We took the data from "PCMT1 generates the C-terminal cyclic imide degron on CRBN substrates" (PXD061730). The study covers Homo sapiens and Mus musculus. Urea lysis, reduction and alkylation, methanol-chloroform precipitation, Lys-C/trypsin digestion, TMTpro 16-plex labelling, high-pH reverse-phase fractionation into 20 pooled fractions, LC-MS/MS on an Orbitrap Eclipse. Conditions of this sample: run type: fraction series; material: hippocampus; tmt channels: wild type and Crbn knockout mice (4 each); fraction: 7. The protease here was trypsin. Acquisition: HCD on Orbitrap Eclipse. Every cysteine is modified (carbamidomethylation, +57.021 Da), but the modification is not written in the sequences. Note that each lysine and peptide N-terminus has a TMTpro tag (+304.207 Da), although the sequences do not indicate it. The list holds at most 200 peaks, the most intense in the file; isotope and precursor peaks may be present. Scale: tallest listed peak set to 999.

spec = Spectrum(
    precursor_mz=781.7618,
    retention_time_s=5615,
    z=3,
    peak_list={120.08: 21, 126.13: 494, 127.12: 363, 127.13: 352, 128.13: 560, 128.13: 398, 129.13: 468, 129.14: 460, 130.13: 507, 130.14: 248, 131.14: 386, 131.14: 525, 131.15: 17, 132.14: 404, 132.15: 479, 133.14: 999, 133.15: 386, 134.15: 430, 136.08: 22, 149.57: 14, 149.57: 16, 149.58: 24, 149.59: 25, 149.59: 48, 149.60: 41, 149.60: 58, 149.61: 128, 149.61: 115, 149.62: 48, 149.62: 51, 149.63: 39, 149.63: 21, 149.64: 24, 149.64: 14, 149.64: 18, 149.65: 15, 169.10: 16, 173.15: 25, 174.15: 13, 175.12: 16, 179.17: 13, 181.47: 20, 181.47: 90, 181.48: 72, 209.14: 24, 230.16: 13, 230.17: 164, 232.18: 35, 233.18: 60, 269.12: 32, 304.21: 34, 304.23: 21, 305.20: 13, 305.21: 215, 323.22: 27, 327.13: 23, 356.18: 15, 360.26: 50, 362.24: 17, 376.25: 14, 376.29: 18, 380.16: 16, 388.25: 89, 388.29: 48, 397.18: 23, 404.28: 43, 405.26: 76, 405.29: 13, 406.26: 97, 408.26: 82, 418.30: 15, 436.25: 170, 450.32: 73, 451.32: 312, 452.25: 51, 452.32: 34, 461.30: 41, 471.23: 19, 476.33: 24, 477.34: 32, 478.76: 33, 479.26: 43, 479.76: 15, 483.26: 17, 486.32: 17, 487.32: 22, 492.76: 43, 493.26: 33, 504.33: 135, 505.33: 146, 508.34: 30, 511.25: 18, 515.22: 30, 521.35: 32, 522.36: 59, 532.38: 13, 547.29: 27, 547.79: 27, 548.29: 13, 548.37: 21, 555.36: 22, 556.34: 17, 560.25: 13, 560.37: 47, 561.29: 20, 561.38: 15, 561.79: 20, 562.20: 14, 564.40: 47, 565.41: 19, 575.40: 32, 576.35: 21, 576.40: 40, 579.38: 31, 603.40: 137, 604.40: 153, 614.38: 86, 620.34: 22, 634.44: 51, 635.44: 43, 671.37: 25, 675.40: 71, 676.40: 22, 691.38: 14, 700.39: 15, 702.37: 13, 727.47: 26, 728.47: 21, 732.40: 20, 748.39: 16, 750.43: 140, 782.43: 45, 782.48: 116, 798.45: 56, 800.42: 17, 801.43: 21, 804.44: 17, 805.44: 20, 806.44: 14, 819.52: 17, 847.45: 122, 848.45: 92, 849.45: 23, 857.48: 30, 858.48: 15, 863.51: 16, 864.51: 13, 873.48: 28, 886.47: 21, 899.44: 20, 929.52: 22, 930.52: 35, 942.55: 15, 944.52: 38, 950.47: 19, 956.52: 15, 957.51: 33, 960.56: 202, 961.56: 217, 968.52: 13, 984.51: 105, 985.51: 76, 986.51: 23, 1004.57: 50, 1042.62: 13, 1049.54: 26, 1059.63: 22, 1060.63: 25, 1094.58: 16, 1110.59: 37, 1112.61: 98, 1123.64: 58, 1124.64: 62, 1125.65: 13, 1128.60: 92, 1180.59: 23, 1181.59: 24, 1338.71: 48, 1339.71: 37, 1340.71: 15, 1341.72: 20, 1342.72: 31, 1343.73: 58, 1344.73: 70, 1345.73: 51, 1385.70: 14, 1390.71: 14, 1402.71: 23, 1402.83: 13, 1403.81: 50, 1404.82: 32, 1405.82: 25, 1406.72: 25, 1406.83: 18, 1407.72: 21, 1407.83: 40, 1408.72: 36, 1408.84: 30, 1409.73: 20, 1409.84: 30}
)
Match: VGVN(+0.98)GDHHVPGNQYLK (high, 99%)
Mods: deamidation on N4
Formula: C92[13C]14H165N25[15N]4O30
Theoretical neutral mass: 2342.2628 Da
Explained intensity: 60%
Bonds covered: 11 of 15
Source protein: Phospholipid phosphatase-related protein type 4 (Plppr4, Q7TME0)
Protein positions: 490-505
Observed mass: 2342.264 Da
Order not shown by the fragments: G5-D6, P10-Q13
Peak labels:
  133.14 tag reporter
  128.13 tag reporter
  131.14 tag reporter
  130.13 tag reporter
  126.13 tag reporter
  132.15 tag reporter
  129.13 tag reporter
  129.14 tag reporter
  134.15 tag reporter
  132.14 tag reporter
  128.13 tag reporter
  133.15 tag reporter
  131.14 tag reporter
  127.12 tag reporter
  127.13 tag reporter
  451.32 y1
  130.14 tag reporter
  305.21 tag ion
  847.45 b6
  984.51 b7
  848.45 b6 isotope
  985.51 b7 isotope
  675.40 b4
  1124.64 y7 isotope
  1123.64 y7
  560.37 b3
  564.40 y2
  404.28 b1
  492.76 b7^2
  461.30 b2
  452.32 y1 isotope
  493.26 b7^2 isotope
  727.47 y3
  849.45 b6 2nd isotope
  986.51 b7 2nd isotope
  136.08 imm Y
  676.40 b4 isotope
  728.47 y3 isotope
  561.79 b8^2 isotope
  561.29 b8^2
  565.41 y2 isotope
  376.29 a1
  131.15 tag reporter
  561.38 b3 isotope
  956.52 a7
  405.29 b1 isotope
  1125.65 y7 2nd isotope
  532.38 a3